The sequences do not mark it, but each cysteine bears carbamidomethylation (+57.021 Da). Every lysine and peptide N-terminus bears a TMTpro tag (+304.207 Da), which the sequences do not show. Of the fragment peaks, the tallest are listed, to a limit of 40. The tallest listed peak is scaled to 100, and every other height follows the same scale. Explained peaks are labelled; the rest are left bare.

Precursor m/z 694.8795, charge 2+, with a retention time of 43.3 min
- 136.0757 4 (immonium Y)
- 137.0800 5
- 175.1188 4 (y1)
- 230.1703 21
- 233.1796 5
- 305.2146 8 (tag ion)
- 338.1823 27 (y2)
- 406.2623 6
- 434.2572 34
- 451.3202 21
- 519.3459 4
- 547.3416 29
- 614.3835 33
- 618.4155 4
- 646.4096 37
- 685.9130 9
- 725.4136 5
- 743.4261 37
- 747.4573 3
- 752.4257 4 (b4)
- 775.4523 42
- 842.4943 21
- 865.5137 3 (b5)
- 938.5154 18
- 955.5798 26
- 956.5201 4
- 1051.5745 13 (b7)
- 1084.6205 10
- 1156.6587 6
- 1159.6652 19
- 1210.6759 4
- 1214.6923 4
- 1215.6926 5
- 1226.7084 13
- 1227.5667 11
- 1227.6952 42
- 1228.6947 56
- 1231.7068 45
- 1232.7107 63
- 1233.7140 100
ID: GNIYLADYR, probability 90%
Calculated monoisotopic mass: 1387.7421 Da | Mass error: +1.7 ppm | Organism: Mus musculus

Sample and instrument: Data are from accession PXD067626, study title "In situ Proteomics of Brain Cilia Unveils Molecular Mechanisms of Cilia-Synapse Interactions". Sample organism: Mus musculus. Conditions of this sample: extract: streptavidin-enriched biotinylated proteins; fraction: fraction 5. The protein sample was treated with trypsin for digestion. Tandem mass spectra were obtained by HCD.